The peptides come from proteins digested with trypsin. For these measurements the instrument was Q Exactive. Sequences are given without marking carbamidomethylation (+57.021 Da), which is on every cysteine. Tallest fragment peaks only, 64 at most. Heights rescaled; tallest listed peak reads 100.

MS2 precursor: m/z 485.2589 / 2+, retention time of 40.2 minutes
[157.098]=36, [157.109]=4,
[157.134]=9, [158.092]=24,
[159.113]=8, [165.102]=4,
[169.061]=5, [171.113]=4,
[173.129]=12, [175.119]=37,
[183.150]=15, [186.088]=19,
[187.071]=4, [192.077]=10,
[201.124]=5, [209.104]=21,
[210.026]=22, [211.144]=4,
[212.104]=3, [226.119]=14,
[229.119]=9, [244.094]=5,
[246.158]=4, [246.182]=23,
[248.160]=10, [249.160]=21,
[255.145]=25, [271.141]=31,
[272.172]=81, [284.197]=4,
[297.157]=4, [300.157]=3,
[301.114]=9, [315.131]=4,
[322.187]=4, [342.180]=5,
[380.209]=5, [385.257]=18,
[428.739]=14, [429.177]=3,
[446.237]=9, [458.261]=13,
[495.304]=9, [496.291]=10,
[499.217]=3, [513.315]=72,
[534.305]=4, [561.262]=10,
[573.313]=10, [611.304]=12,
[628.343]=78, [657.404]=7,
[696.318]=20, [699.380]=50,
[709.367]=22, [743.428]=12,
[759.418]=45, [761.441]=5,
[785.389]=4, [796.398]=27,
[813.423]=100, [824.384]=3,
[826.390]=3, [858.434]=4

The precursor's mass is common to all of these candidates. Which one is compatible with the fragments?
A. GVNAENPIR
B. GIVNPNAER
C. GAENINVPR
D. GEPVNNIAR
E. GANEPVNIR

Choose A, GVNAENPIR.

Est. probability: 0.95
Annotated peaks: y7 = 813.423, y5 = 628.343, y6 = 699.380, y1 = 175.119, b2 = 157.098, b3 = 271.141, y7-NH3 = 796.398, y1-NH3 = 158.092, y3 = 385.257, b4 = 342.180, y1-H2O = 157.109, int(NAE) = 315.131, int(NAEN) = 429.177